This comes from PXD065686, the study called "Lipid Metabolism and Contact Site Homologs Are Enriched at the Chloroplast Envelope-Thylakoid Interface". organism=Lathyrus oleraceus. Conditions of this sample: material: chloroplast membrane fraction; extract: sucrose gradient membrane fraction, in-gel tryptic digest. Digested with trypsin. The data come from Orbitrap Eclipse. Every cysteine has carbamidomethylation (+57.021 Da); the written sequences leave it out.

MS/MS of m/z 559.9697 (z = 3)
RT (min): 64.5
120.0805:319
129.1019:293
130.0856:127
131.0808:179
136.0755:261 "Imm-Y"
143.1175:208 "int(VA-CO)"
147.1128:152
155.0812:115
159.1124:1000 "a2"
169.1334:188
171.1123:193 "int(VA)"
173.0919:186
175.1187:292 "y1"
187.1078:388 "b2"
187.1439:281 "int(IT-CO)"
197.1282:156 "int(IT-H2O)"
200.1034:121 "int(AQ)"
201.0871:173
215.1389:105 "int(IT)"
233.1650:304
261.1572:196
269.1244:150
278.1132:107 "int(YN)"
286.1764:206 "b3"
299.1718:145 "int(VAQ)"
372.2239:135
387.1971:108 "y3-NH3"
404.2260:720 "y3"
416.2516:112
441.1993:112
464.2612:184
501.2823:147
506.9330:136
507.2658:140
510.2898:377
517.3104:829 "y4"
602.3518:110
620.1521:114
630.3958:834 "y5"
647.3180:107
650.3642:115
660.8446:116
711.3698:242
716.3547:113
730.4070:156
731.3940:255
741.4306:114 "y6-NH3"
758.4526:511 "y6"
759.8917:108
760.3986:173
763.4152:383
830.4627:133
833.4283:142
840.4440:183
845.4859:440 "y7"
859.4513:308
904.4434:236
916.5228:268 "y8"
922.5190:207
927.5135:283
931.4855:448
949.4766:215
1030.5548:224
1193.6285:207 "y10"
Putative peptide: SVVAQYNASQLITQR
Match probability: 0.99
Competing matches: none close
Chemical formula: C72H120N22O24
Calculated monoisotopic mass: 1676.8846 Da
Precursor error: +1.6 ppm
Intensity explained: 48%
Bonds covered: 10 of 14
Neutral mass: 1676.887 Da